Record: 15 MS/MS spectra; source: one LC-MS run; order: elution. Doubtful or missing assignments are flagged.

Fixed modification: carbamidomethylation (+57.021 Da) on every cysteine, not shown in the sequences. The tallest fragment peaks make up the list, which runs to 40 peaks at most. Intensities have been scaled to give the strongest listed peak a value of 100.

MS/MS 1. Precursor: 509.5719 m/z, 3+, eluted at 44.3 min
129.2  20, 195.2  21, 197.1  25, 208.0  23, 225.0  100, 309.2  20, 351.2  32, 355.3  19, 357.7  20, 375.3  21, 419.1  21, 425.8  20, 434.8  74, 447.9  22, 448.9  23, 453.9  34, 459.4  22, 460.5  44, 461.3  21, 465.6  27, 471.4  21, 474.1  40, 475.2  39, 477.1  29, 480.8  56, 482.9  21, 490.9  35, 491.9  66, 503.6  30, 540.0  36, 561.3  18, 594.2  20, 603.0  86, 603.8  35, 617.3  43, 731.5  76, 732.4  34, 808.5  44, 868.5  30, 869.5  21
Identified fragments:
197.1,a2
309.2,y5++
351.2,b4-H3PO4
375.3,y3
419.1,b12-H3PO4+++
425.8,y7-H2O++
434.8,y7++
477.1,p-H3PO4+++
480.8,y12+++
540.0,y9++
561.3,b6-H3PO4
603.0,y11-H3PO4++
617.3,y5
731.5,y6
732.4,y6 isotope
868.5,y7
869.5,y7 isotope
Top hit: SHGS(+79.97)PIHNNQLSR
Conf.: 99%
Monoisotopic mass: 1525.6787 Da
Error: +9.9 ppm
Species: Saccharomyces cerevisiae
Precursor neutral mass: 1525.694 Da
Residues whose order the peaks leave open: H2-S4, P5-I6, N9-Q10, L11-R13

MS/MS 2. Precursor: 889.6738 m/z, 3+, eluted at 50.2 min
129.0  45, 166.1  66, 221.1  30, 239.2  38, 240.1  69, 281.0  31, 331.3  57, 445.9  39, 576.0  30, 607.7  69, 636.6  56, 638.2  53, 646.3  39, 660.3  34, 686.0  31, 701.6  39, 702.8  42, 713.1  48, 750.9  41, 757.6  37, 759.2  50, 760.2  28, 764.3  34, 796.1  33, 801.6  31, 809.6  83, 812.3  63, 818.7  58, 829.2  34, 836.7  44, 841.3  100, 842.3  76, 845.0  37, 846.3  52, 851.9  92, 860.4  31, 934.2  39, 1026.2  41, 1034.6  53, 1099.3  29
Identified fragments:
331.3,y2
646.3,y5
660.3,y11++
860.4,y15++
Top hit: QKENS(+79.97)NS(+79.97)PSSEGNEEDEAEDRR
Conf.: 70%
Next best: QKENS(+79.97)NSPSS(+79.97)EGNEEDEAEDRR 10%
Precursor neutral mass: 2666.000 Da

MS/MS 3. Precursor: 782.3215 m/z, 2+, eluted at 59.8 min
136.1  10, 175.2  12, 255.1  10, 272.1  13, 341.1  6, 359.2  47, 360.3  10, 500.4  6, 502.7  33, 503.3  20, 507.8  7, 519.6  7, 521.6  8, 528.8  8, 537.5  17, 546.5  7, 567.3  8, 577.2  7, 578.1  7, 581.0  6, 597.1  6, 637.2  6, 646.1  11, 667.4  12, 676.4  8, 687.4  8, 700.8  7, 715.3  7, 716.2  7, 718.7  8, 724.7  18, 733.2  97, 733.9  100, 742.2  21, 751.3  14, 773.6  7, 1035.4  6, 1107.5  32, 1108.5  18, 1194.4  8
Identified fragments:
136.1,Y immonium
175.2,y1
255.1,y2-NH3
272.1,y2
341.1,y3-H2O
359.2,y3
360.3,y3 isotope
502.7,y9++
577.2,y10-H2O++
637.2,y5
676.4,y6-H2O or y12-H3PO4++
715.3,b7-H3PO4
733.2,p-H3PO4++
751.3,y7
1107.5,b11-H3PO4
1108.5,b11-H3PO4 isotope
1194.4,b12-H3PO4
Top hit: GGYDS(+79.97)PRGGYDSPR
Conf.: 90%
Monoisotopic mass: 1562.6151 Da
Error: +8.5 ppm
Species: Saccharomyces cerevisiae
Precursor neutral mass: 1562.628 Da
Residues whose order the peaks leave open: G1-S5, P6-R7, Y10-D11

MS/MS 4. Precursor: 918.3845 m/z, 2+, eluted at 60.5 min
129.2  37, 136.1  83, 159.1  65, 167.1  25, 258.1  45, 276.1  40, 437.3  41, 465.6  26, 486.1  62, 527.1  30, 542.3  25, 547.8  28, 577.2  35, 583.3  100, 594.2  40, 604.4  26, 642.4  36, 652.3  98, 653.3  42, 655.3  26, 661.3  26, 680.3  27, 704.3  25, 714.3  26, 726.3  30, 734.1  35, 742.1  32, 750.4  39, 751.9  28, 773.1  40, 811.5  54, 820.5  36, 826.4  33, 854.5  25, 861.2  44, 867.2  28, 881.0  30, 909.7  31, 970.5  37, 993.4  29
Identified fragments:
159.1,b2
276.1,y2
652.3,y6-H3PO4
704.3,b7
750.4,y6
Top hit: SASDNKTS(+79.97)TNPS(+79.97)PLEK
Conf.: 70%
Next best: SASDNKTST(+79.97)NPS(+79.97)PLEK 15%; SASDNKT(+79.97)STNPS(+79.97)PLEK 5%
Species: Saccharomyces cerevisiae
Precursor neutral mass: 1834.754 Da

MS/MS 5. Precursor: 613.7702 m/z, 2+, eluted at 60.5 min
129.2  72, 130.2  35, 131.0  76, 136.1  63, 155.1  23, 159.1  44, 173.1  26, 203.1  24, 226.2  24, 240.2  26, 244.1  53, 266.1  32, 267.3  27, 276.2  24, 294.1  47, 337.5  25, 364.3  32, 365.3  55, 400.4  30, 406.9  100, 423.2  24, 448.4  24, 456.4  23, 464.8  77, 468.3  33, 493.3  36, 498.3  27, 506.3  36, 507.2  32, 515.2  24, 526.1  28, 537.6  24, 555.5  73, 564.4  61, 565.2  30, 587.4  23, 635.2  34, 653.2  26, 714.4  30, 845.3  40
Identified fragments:
173.1,a2
226.2,y2-H2O
244.1,y2
423.2,y7++
464.8,y8-H3PO4++
498.3,y4
515.2,y9-H3PO4++
635.2,y5
845.3,y7
Top hit: VTT(+79.97)PLHSS(+79.97)PK
Conf.: 60%
Next best: VTT(+79.97)PLHS(+79.97)SPK 25%; VT(+79.97)TPLHSS(+79.97)PK 10%
Species: Saccharomyces cerevisiae
Precursor neutral mass: 1225.526 Da

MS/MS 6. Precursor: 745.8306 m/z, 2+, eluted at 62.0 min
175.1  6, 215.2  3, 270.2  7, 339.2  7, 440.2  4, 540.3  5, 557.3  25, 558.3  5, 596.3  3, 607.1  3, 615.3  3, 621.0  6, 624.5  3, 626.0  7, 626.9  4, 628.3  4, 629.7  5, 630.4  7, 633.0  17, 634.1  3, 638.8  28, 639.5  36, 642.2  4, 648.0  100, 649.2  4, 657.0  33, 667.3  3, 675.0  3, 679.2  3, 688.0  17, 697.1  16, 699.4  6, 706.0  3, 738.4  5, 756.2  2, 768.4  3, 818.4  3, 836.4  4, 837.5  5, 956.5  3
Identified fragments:
175.1,y1
270.2,b2
339.2,b3-H3PO4
440.2,b4-H3PO4
540.3,y5-NH3
557.3,y5
558.3,y5 isotope
607.1,b5-H3PO4
628.3,y6
697.1,p-H3PO4++
699.4,y7
768.4,y8-H2O
836.4,b8-H3PO4
956.5,y10-H3PO4
Top hit: RLS(+79.97)TS(+79.97)SAAPPTSR
Conf.: 40%
Next best: RLS(+79.97)TSS(+79.97)AAPPTSR 40%
Species: Saccharomyces cerevisiae
Precursor neutral mass: 1489.647 Da

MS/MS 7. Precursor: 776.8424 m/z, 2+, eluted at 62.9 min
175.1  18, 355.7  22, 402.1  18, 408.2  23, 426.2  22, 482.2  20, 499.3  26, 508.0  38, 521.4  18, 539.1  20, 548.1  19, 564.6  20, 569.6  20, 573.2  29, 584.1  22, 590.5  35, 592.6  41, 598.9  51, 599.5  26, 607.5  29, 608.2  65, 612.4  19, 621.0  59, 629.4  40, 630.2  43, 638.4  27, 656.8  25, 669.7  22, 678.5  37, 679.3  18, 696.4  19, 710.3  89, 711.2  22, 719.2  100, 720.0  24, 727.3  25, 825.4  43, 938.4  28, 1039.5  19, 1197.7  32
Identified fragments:
175.1,y1
355.7,y6-H3PO4++
499.3,b5-H2O
569.6,y9++
573.2,y5-H3PO4
599.5,y11-H3PO4++
612.4,b6-H2O
630.2,b6
710.3,y6-H3PO4
711.2,y6-H3PO4 isotope
727.3,b7-H2O
825.4,y7-H3PO4
938.4,y8-H3PO4
1039.5,y9-H3PO4
1197.7,y11-H3PO4
Top hit: QESATLDHESIS(+79.97)R
Conf.: 50%
Next best: QESATLDHES(+79.97)ISR 45%
Species: Saccharomyces cerevisiae
Precursor neutral mass: 1551.670 Da

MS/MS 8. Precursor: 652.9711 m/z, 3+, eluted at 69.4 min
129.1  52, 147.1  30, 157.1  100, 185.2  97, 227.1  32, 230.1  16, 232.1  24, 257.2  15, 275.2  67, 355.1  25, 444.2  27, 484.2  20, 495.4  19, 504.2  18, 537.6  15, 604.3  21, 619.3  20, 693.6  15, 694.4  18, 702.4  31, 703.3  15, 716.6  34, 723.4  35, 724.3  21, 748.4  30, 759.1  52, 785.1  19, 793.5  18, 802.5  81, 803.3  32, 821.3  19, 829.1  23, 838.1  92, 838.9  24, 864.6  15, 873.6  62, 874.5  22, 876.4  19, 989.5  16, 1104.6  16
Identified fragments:
129.1,y1-H2O
147.1,y1
157.1,a2
185.2,b2
257.2,y2-H2O
275.2,y2
495.4,y8++
504.2,y4
604.3,b16+++
619.3,y5
702.4,y12-H3PO4++
748.4,y6
759.1,y13-H3PO4++
802.5,y14-H3PO4++
838.1,y15-H3PO4++
873.6,y16-H3PO4++
876.4,y7
989.5,y8
1104.6,y9
Top hit: IAASLS(+79.97)DDDLKEDNDKK
Conf.: 90%
Next best: IAAS(+79.97)LSDDDLKEDNDKK 5%
Monoisotopic mass: 1955.8725 Da
Error: +9.7 ppm
Species: Saccharomyces cerevisiae
Precursor neutral mass: 1955.891 Da
Residues whose order the peaks leave open: I1-A2, A3-D8, N14-D15

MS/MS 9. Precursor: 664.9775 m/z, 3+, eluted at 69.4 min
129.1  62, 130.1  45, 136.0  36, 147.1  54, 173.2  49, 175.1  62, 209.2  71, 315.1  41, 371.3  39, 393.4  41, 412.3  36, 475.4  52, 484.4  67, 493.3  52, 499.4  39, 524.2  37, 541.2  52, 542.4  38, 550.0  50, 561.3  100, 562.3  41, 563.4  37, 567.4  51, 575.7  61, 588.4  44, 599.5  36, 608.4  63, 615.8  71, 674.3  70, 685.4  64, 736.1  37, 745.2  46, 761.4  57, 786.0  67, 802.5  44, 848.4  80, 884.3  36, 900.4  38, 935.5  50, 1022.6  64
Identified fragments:
129.1,a1
175.1,y1
315.1,b3
524.2,b11-H3PO4++
561.3,y5
562.3,y5 isotope
674.3,y6
761.4,y7
848.4,y8
884.3,b8
935.5,y9
1022.6,y10
Top hit: RASSSS(+79.97)NNSSSSSITTALR
Conf.: 30%
Next best: RASSS(+79.97)SNNSSSSSITTALR 30%; RASS(+79.97)SSNNSSSSSITTALR 25%; RAS(+79.97)SSSNNSSSSSITTALR 10%
Species: Saccharomyces cerevisiae
Precursor neutral mass: 1991.911 Da

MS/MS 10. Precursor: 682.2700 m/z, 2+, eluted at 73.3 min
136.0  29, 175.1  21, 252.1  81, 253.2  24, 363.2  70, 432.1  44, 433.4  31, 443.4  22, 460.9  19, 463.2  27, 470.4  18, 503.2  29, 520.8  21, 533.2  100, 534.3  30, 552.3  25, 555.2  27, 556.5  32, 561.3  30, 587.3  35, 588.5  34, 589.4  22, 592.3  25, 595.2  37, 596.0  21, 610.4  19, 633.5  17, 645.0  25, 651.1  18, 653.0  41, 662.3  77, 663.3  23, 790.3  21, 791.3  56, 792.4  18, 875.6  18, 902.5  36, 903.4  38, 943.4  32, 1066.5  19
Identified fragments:
175.1,y1
363.2,y3
533.2,y5
534.3,y5 isotope
555.2,b5-H2O
561.3,y10-H3PO4++
610.4,y10++
633.5,p-H3PO4++
662.3,y6
663.3,y6 isotope
790.3,b8-H3PO4
791.3,y7
792.4,y7 isotope
903.4,b9-H3PO4
Top hit: GSNS(+79.97)M(+15.99)EEGLSTR
Conf.: 95%
Monoisotopic mass: 1362.5123 Da
Error: +9.7 ppm
Species: Saccharomyces cerevisiae
Precursor neutral mass: 1362.525 Da
Residues whose order the peaks leave open: G1-S2, N3-M5, G8-L9, S10-T11

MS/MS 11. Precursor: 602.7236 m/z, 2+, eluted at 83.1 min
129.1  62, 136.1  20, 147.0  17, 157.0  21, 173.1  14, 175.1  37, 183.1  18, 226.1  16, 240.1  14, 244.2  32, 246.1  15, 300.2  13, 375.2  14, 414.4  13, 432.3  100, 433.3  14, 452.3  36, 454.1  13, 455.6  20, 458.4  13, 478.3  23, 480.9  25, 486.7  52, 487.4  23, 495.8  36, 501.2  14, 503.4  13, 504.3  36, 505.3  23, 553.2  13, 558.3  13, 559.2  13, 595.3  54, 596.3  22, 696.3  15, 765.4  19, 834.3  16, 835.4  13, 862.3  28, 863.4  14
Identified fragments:
136.1,Y immonium
157.0,b2-H3PO4 or y1-H2O
175.1,y1
244.2,b3-H3PO4
375.2,y3
432.3,y4
433.3,y4 isotope
480.9,a4
559.2,y9++
595.3,y5
596.3,y5 isotope
696.3,y6
765.4,y7-H3PO4
Top hit: SS(+79.97)SS(+79.97)TYGSIR
Conf.: 55%
Next best: S(+79.97)SSS(+79.97)TYGSIR 30%; SSS(+79.97)S(+79.97)TYGSIR 5%
Species: Saccharomyces cerevisiae
Precursor neutral mass: 1203.433 Da

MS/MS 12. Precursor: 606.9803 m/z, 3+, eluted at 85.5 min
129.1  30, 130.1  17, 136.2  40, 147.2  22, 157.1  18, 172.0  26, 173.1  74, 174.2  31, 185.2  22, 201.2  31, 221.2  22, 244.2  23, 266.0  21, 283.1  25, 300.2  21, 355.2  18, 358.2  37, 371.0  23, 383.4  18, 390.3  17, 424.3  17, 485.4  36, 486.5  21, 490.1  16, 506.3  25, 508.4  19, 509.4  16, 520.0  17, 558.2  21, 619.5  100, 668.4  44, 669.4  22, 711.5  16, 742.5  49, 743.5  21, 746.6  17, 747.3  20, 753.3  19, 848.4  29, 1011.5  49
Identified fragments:
129.1,y1-H2O
147.2,y1
172.0,b2
283.1,b3-NH3
300.2,b3
358.2,y9+++
485.4,y4
668.4,y11++
711.5,y13-H3PO4++
742.5,y6
743.5,y6 isotope
Top hit: NGQAIPS(+79.97)SLERTPQLK
Conf.: 90%
Next best: NGQAIPSS(+79.97)LERTPQLK 5%
Monoisotopic mass: 1817.9037 Da
Error: +8.5 ppm
Species: Saccharomyces cerevisiae
Precursor neutral mass: 1817.919 Da
Residues whose order the peaks leave open: N1-G2, A4-I5, P6-S7, S8-E10, R11-T12, P13-L15

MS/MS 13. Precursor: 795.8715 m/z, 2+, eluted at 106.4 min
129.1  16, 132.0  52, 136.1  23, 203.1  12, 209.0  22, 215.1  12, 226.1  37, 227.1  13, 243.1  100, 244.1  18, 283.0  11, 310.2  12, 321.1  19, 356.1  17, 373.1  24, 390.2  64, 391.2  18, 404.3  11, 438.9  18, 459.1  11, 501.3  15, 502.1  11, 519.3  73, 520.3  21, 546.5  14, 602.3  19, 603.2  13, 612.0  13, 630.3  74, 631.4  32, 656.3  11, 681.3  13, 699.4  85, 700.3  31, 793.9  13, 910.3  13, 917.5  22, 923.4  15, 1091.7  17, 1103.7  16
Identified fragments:
129.1,y1-H2O
136.1,Y immonium
215.1,a2
226.1,b2-NH3
243.1,b2
321.1,y3
373.1,b3-NH3
390.2,b3
391.2,b3 isotope
501.3,y5-H2O
519.3,y5
520.3,y5 isotope
602.3,y6-H3PO4
681.3,b5
699.4,y7-H3PO4
700.3,y6
910.3,y8
1103.7,y10-H3PO4
Top hit: NQFYQLPT(+79.97)PTSSK
Conf.: 95%
Monoisotopic mass: 1589.7127 Da
Error: +9.9 ppm
Species: Saccharomyces cerevisiae
Precursor neutral mass: 1589.728 Da
Residues whose order the peaks leave open: N1-Q2, Y4-Q5, L6-P7, P9-T10, S11-K13

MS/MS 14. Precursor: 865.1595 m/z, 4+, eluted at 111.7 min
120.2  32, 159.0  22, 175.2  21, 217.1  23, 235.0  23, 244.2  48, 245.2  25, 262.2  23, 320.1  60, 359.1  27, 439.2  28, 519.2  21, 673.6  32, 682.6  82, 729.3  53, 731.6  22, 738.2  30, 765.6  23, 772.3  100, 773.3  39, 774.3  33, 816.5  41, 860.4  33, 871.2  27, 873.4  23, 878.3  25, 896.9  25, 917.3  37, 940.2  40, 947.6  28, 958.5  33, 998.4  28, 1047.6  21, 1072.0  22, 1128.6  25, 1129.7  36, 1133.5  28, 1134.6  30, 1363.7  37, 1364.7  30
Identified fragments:
120.2,F immonium
175.2,y1
244.2,b2
262.2,y2
682.6,y13++
738.2,b6-H2O
772.3,y8
773.3,y8 isotope
860.4,b8-H3PO4
871.2,b7
873.4,y9
878.3,b16-H3PO4++
896.9,y17++
947.6,y18++
958.5,b8
998.4,y19++
1047.6,b19-H3PO4++
1072.0,y20++
1128.6,y21++
1129.7,y11
1363.7,y13
1364.7,y13 isotope
Top hit: RSS(+79.97)MTLDSPFNFTTSTLQPHQQTPPSSAASR
Conf.: 45%
Next best: RSSMT(+79.97)LDSPFNFTTSTLQPHQQTPPSSAASR 25%; RS(+79.97)SMTLDSPFNFTTSTLQPHQQTPPSSAASR 25%
Species: Saccharomyces cerevisiae
Precursor neutral mass: 3456.609 Da

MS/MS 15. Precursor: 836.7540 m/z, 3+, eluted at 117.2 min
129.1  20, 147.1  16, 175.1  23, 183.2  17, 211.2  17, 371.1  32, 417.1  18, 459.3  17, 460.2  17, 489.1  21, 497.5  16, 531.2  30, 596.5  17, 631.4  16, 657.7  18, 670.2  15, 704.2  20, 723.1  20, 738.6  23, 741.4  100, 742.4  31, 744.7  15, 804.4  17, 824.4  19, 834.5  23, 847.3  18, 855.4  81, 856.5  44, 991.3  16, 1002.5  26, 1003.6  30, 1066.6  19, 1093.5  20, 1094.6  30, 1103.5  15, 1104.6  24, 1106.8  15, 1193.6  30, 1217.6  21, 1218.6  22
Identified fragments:
175.1,y1
371.1,y6++
417.1,y3
531.2,y4
741.4,y6
742.4,y6 isotope
804.4,p-H3PO4+++
855.4,y7
856.5,y7 isotope
1002.5,y8
1093.5,b10
1103.5,y9
1193.6,b12-H3PO4
1217.6,y10
Top hit: SNSTS(+79.97)PRPSVVVNTFNPINIER
Conf.: 40%
Next best: S(+79.97)NSTSPRPSVVVNTFNPINIER 35%; SNS(+79.97)TSPRPSVVVNTFNPINIER 10%; SNST(+79.97)SPRPSVVVNTFNPINIER 10%
Species: Saccharomyces cerevisiae
Precursor neutral mass: 2507.240 Da

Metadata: The sample originates from Saccharomyces cerevisiae. Digestion protease: trypsin. The instrument used was Orbitrap Fusion Lumos. Expect fragment mass errors of up to 0.5 m/z.